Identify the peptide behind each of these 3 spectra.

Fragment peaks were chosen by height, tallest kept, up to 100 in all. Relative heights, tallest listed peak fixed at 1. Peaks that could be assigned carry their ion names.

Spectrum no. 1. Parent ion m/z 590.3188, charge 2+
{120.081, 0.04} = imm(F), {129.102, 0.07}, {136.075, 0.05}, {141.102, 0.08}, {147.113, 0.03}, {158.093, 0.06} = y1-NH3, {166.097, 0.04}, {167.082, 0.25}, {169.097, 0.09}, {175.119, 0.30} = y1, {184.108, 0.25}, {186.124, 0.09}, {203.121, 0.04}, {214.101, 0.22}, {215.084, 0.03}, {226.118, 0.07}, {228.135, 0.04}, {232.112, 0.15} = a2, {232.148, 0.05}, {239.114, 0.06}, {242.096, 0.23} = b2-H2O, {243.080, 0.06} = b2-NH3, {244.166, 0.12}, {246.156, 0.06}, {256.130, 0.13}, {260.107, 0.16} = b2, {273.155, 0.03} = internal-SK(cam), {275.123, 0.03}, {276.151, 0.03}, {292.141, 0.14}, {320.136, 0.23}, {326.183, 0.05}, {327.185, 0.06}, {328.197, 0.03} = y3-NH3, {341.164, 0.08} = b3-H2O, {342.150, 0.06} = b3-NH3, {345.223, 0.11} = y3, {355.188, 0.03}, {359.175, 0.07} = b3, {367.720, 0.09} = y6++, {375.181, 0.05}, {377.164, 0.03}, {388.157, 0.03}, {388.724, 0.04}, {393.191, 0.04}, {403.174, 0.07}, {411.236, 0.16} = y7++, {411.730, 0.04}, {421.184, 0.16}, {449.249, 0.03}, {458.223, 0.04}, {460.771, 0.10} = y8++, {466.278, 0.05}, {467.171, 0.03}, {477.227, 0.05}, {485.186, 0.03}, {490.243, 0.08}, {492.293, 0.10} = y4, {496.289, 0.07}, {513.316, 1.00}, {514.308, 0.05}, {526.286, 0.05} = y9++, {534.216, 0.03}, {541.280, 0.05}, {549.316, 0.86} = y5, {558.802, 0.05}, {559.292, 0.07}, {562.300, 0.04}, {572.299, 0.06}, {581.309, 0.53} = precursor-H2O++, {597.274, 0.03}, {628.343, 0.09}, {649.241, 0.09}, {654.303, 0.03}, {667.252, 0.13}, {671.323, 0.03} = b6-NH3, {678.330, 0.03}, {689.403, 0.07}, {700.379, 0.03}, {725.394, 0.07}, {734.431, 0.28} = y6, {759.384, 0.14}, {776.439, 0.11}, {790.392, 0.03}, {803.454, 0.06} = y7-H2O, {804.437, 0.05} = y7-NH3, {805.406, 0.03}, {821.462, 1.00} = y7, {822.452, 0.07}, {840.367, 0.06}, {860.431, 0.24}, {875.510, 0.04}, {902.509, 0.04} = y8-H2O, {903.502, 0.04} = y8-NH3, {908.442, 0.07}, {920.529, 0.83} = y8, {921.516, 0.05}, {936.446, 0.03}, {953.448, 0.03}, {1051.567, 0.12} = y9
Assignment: QMVSK(cam)GFLGR
Match probability: 90%
Next best: none close
Molecular formula: C51H86N16O14S
Calculated monoisotopic mass: 1178.6230 Da

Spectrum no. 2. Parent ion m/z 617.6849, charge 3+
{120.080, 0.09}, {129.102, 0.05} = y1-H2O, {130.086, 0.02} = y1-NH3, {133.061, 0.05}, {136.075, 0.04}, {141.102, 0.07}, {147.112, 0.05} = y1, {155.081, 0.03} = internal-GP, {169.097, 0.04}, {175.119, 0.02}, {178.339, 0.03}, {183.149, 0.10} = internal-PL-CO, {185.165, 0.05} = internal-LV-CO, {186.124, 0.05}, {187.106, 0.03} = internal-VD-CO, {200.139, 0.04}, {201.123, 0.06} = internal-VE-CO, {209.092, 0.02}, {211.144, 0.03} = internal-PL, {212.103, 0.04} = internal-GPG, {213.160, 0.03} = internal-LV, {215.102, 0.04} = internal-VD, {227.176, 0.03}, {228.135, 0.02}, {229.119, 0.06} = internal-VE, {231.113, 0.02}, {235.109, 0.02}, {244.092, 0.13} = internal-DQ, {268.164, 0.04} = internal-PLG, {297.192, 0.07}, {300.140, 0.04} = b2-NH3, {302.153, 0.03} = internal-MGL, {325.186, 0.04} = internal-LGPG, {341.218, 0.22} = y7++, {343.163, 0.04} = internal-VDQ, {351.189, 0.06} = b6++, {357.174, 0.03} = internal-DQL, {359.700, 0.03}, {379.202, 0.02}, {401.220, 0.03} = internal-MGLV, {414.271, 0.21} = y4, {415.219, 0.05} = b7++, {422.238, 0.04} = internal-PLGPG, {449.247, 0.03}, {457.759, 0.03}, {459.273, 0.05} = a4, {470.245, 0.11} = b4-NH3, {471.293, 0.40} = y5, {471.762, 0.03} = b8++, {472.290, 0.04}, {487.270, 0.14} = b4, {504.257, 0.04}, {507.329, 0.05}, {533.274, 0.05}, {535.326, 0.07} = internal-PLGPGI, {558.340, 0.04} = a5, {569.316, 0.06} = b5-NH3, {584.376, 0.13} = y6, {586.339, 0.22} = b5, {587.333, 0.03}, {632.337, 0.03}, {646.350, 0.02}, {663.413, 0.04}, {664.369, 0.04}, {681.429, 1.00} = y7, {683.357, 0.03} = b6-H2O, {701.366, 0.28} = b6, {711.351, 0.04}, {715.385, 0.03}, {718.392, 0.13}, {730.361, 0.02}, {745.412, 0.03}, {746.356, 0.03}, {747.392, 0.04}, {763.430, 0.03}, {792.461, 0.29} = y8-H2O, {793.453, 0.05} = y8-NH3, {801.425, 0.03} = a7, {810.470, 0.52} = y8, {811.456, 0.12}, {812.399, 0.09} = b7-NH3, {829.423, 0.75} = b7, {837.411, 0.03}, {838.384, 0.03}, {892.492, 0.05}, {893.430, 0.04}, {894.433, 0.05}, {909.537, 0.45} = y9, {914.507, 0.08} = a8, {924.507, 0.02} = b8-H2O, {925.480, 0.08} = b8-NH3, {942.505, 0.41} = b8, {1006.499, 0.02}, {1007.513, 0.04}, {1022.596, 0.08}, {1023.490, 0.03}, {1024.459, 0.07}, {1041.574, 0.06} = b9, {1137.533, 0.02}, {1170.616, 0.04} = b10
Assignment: K(cam)MGLVDQLVEPLGPGIK
Match probability: 85%
Next best: (cam)-KMGLVDQLVEPLGPGIK (confidence 5%)
Positional isomers that this scan does not fully resolve.
Molecular formula: C83H143N21O24S
Calculated monoisotopic mass: 1850.0336 Da

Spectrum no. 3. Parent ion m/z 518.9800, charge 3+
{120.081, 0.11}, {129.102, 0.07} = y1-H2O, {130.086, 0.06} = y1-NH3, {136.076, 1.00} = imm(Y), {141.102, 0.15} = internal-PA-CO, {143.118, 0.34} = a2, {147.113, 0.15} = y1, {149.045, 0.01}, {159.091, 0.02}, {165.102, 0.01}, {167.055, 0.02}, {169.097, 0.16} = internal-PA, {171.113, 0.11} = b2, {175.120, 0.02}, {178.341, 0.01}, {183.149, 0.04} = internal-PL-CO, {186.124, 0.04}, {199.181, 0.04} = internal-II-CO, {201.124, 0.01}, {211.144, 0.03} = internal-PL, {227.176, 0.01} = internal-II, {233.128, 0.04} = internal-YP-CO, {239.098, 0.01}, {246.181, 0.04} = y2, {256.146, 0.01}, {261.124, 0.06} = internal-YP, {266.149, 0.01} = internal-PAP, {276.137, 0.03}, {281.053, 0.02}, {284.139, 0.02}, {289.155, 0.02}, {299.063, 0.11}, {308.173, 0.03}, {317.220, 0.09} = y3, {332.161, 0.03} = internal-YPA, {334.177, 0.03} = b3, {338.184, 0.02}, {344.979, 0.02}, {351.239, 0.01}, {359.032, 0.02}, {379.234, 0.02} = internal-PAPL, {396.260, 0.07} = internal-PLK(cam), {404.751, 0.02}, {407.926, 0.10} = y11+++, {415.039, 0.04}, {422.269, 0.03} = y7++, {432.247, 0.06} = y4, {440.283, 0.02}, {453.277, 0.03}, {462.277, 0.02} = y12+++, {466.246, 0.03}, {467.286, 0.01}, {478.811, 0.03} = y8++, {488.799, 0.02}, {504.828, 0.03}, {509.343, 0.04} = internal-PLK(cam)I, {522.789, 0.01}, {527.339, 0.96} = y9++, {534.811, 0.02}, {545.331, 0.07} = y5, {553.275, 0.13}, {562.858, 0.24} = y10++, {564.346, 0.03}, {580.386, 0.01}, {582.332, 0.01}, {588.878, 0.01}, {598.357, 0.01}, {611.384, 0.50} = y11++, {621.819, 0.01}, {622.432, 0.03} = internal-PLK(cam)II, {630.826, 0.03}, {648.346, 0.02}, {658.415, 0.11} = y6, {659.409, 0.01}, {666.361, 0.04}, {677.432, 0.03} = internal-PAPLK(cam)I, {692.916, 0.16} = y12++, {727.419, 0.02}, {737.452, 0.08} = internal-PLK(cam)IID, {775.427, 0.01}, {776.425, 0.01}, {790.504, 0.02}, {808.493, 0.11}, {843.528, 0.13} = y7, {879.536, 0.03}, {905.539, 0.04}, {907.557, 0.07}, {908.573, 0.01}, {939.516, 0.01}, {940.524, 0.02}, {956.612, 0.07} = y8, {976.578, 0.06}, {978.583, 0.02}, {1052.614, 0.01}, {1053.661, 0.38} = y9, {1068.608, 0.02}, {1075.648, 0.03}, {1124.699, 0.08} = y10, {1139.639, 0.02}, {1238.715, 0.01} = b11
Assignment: GLYPAPLK(cam)IIDAVK
Match probability: 90%
Next best: none close
Molecular formula: C74H123N17O19
Calculated monoisotopic mass: 1553.9181 Da

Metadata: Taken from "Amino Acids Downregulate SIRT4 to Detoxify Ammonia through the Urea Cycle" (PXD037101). Derived from Mus musculus. Sample details: material: liver; extract: carbamyl-lysine peptide immunoenrichment. The sample was digested using trypsin. Run on Orbitrap Fusion Lumos, fragmented with HCD.